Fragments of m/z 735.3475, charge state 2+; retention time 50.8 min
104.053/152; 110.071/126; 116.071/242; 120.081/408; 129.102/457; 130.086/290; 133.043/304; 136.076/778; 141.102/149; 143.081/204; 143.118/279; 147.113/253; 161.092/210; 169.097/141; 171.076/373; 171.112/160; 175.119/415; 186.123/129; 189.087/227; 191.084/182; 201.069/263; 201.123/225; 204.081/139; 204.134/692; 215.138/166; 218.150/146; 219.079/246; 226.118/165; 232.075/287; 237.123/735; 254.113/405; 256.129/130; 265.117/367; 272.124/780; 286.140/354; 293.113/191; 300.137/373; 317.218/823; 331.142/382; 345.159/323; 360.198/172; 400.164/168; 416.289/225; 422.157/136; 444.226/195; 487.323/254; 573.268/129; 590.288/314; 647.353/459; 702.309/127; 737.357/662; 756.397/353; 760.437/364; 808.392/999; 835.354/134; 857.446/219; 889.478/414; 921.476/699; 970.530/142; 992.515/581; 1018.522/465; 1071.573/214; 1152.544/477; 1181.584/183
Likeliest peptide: MSVC[Carbamidomethyl]ALAFTENAR [0.99]
Protein: Large ribosomal subunit protein uL15/eL18 domain-containing protein (PTTT1_LOCUS36410, A0A8J9SA13); Residues: 99-111; Residues the ladder does not order: M1-S2, T9-E10, N11-A12
Marked peaks:
104.053 → immonium M
120.081 → immonium F
133.043 → immonium C(cam)
175.119 → y1
191.084 → a2
201.069 → b2-H2O
219.079 → b2
300.137 → b3-H2O
331.142 → int(VC[Carbamidomethyl]A)
345.159 → int(C[Carbamidomethyl]AL)
360.198 → y3
444.226 → int(VC[Carbamidomethyl]AL)
590.288 → y5
737.357 → y6
808.392 → y7
921.476 → y8
992.515 → y9
1152.544 → y10

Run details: The material is from Phaeodactylum tricornutum. Sample conditions: material: cells. Peptides were generated by digestion with trypsin. MS used: Q Exactive Plus.